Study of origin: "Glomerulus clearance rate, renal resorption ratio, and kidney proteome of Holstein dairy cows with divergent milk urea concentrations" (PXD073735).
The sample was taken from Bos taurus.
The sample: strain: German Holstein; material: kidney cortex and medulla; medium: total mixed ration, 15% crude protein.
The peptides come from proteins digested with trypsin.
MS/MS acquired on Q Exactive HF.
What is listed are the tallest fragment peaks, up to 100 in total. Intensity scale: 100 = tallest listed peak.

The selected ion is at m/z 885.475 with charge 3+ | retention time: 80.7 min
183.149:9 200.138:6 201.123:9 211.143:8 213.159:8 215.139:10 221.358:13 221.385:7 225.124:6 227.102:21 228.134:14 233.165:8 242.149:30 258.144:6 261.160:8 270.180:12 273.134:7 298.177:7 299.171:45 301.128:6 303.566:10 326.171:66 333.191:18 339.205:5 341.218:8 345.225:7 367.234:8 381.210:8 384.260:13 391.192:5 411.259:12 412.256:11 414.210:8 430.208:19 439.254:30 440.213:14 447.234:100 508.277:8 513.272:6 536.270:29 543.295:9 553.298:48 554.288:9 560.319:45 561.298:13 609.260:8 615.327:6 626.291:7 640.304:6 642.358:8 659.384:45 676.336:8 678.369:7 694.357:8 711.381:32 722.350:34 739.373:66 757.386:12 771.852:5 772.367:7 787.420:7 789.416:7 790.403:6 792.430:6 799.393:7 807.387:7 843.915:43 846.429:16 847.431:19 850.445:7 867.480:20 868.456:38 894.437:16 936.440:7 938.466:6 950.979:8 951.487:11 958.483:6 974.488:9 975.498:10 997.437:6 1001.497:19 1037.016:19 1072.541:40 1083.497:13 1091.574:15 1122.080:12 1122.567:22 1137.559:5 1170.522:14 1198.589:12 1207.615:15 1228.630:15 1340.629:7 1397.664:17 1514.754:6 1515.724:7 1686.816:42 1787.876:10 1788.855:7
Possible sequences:
#1 LQGLVAATITPMTEHGEINFSVIGR (prob. 0.90)
Chemical formula: C117H192N32O36S; Bond coverage: 13 of 24; From protein: N-acetylneuraminate lyase (NPL, Q29RY9); Position in protein: 8-32; Taxon: Bos taurus
Peak labels: 299.171 [b3+], 843.915 [y15++], 1686.816 [y15+], 1072.541 [y20++], 242.149 [b2+], 1037.016 [y19++], 1001.497 [y18++], 894.437 [y16++], 1091.574 [y10+], 1228.630 [y11+], 384.260 [a4+], 270.180 [internal GLV], 1122.080 [y21++], 412.256 [b4+], 951.487 [y17++ iso1], 1787.876 [y16+], 341.218 [internal GLVA], 950.979 [y17++], 345.225 [y3+], 225.124 [b2-NH3+], 792.430 [y7+]